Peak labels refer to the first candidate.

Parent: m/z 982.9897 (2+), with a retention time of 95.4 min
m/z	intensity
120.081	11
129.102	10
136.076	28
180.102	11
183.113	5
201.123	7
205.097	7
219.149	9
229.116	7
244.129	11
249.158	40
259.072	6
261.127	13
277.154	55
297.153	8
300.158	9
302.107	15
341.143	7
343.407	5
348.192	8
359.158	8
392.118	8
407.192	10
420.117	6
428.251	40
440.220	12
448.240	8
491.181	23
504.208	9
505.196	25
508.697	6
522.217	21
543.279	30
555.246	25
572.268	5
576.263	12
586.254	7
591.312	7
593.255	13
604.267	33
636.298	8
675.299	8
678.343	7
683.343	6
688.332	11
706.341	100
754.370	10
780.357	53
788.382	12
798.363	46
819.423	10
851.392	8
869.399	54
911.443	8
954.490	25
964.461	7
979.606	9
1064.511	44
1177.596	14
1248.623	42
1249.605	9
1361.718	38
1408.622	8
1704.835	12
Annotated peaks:
y4	448.240
y10	1064.511
y11	1177.596
y12	1248.623
y13	1361.718
b2	261.127
b4	505.196
b5	604.267
b7	788.382
y1-H2O	129.102
y2-NH3	201.123
b5-H2O	586.254
int M[+15.9949]DEV	491.181
Interpretation: IM[+15.9949]DEVIAISSEEAIETAK (fairly high, 90%)
Chemical formula: C83H141N19O33S
Precursor error: -0.6 ppm
Intensity explained: 24%
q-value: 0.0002
Measured neutral mass: 1963.965 Da

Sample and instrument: Sample source (organism): Arabidopsis thaliana. Experimental condition: strain: Columbia-0; genotype: wild type. Digestion enzyme: trypsin. These are HCD spectra acquired on Q Exactive HF.